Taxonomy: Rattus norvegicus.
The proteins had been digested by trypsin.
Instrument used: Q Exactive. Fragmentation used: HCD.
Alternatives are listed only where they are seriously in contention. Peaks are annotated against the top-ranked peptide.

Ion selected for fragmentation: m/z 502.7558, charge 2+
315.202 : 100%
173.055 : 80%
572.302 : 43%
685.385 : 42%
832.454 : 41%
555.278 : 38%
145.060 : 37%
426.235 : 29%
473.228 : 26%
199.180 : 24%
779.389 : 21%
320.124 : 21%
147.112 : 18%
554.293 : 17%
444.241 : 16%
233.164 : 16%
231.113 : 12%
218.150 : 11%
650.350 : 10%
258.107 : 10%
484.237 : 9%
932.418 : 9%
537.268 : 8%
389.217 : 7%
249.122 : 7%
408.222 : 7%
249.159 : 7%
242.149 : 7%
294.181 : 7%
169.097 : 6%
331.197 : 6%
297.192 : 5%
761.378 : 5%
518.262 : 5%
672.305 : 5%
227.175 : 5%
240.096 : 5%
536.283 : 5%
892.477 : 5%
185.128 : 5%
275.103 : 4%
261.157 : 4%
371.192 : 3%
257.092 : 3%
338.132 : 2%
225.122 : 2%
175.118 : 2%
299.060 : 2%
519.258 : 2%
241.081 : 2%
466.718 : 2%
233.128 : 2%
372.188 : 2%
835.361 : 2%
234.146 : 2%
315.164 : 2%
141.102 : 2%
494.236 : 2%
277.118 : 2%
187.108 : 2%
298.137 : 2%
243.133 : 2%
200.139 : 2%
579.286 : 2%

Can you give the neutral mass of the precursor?
From (m/z − 1.00728) × 2 we get 1003.497 Da.

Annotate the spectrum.
147.112 (y1), 218.150 (y2), 315.202 (y3), 444.241 (y4), 572.302 (y5), 685.385 (y6), 832.454 (y7), 173.055 (b1), 320.124 (b2), 200.139 (y2-H2O), 297.192 (y3-H2O), 426.235 (y4-H2O), 554.293 (y5-H2O), 555.278 (y5-NH3), 145.060 (a1), 141.102 (int(PA-CO)), 169.097 (int(PA)), 233.164 (int(FI-CO)), 240.096 (int(QE-H2O)), 242.149 (int(IQ)), 258.107 (int(QE)), 261.157 (int(FI)), 298.137 (int(EPA)), 371.192 (int(IQE)), 389.217 (int(FIQ)), 518.262 (int(FIQE))

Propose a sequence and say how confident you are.
[Carbamyl]-EFIQEPAK (good)

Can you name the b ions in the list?
b1 and b2.